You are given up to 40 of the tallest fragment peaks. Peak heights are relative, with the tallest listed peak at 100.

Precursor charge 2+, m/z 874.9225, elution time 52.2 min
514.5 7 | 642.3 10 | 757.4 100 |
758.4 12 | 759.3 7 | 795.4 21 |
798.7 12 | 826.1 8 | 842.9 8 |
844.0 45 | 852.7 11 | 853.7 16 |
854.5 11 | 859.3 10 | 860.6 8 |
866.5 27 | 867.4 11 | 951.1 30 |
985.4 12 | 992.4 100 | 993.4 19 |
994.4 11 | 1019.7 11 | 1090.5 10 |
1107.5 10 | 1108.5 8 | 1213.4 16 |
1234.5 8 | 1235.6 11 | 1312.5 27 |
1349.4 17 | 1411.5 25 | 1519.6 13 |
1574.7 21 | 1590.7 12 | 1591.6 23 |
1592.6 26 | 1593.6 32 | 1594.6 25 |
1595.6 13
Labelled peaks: 992.4 y6+; 1107.5 y7+; 1235.6 y8+; 1349.4 y9+; 514.5 b3+; 642.3 b4+; 757.4 b5+; 985.4 b6+; 1213.4 b7+; 1312.5 b8+; 1411.5 b9+; 1574.7 b10+; 758.4 b5+ M+1; 993.4 y6+ M+1; 1108.5 y7+ M+1
Shortlist:
- [TMT6plex]-GLNQDC[Nethylmaleimide]C[Nethylmaleimide]VVYR (confidence 0.99)
Mods: a TMT 6/10/11-plex tag on the N-terminus, N-ethylmaleimide on C6 and N-ethylmaleimide on C7
Chemical formula: C72[13C]4H118N19[15N]O23S2
Calculated mass: 1747.8225 Da
Precursor mass error: +4.6 ppm
Matched intensity: 49%
Bonds covered: 9 of 10
Species: Mus musculus
Observed mass: 1747.830 Da
Order not fixed by the main ion series: G1-L2

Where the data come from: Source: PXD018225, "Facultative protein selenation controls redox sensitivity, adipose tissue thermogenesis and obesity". The sample material stems from Mus musculus. Protein digestion was performed with trypsin. Spectra were acquired by CID fragmentation; the instrument was LTQ Orbitrap Velos. Fragment masses are of low resolution, good to about 0.5 m/z.